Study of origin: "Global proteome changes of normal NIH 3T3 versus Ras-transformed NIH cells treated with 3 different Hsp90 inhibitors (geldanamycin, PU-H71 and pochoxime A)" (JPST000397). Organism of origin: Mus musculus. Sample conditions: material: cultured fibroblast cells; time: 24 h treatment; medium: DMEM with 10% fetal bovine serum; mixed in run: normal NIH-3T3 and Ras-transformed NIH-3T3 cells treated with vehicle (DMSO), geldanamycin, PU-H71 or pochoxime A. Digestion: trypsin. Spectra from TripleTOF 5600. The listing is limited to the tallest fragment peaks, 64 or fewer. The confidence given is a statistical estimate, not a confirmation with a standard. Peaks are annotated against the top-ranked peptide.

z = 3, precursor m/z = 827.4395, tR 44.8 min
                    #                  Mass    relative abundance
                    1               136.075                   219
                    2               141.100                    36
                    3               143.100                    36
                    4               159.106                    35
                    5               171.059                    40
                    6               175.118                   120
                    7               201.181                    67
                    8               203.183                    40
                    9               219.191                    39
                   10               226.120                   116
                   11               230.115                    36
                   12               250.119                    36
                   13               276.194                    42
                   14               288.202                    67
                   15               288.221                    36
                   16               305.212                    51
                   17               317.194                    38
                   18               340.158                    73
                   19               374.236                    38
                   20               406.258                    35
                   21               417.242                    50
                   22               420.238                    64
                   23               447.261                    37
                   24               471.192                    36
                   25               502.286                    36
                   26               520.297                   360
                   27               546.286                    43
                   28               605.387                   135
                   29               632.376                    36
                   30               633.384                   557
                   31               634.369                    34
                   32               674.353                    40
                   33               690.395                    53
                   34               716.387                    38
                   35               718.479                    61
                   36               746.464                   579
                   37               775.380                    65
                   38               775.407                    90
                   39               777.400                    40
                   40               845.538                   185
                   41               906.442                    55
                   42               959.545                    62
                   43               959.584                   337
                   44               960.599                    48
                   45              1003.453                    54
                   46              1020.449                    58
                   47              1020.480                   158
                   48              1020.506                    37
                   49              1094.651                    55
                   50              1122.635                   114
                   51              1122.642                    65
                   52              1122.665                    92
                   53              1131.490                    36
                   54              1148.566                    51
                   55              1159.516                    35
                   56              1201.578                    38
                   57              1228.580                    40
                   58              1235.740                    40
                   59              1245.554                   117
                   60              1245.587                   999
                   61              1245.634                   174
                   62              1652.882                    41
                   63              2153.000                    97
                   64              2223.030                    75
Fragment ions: y1 = 175.118 | y2 = 288.202 | y3 = 417.242 | y4 = 546.286 | y5 = 674.353 | y6 = 775.407 | y7 = 906.442 | y8 = 1020.480 | y10 = 1245.587 | b1 = 406.258 | b2 = 520.297 | b3 = 633.384 | b4 = 746.464 | b5 = 845.538 | b6 = 959.584 | b7 = 1122.642 | b8 = 1235.740 | y8-NH3 = 1003.453 | y9-NH3 = 1131.490 | y10-NH3 = 1228.580 | b2-H2O = 502.286 | a3 = 605.387 | a4 = 718.479 | a7 = 1094.651 | internal PQ = 226.120 | internal TQ = 230.115 | internal PQN = 340.158 | Imm-Y = 136.075 | tag ion = 305.212
Ranked matches:
- (itraq8)-TNLIVNYLPQNMTQEELR | 99%
Chemical formula: C101[13C]7H178N29[15N]O34S; Theoretical neutral mass: 2479.3048 Da; Error: -3.3 ppm; Explained intensity: 71%; Taxon: Mus musculus; Residues the ladder does not order: P9-Q10